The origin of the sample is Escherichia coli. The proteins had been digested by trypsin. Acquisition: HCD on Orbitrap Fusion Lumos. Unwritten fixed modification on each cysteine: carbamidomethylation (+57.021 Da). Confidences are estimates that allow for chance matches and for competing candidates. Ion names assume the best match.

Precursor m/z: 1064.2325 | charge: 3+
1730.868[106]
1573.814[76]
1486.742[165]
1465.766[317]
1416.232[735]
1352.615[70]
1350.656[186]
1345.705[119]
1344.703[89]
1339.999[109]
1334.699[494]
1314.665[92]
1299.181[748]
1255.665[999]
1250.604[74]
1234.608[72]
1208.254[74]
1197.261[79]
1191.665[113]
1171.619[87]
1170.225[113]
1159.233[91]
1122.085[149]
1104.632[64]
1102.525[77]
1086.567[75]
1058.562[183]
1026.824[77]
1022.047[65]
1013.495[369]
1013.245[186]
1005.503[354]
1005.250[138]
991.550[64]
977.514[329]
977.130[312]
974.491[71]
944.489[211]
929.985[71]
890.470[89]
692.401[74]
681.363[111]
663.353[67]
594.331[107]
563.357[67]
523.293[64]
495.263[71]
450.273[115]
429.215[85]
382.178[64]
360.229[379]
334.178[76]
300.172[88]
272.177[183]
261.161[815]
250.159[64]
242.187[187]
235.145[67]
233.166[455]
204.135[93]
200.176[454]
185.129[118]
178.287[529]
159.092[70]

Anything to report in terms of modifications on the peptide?
Nope.

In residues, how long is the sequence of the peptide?
Its length is 30 residues.

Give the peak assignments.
[(185.13, "internal-AL"), (204.14, "y2"), (233.17, "a2"), (242.19, "internal-LK"), (261.16, "b2"), (334.18, "internal-VYA"), (360.23, "b3"), (450.27, "y4"), (523.29, "b4"), (563.36, "y5"), (594.33, "b5"), (663.35, "b6-H2O"), (681.36, "b6"), (692.40, "y6"), (929.99, "y17++"), (944.49, "y27+++"), (977.51, "y18-H2O++"), (991.55, "y9"), (1022.05, "y19++"), (1058.56, "precursor-NH3+++"), (1086.57, "y20++"), (1104.63, "y10"), (1122.09, "y21++"), (1171.62, "y22++"), (1191.67, "y11"), (1255.67, "y24++"), (1299.18, "y25++"), (1314.67, "b25++"), (1334.70, "y26++"), (1416.23, "y27++"), (1465.77, "y28++"), (1730.87, "y16")]

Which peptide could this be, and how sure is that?
FLVYASPAVAEALKGEESHSLAEVEIFVGK
Assignment confidence: confident, 99%
Next best: nothing close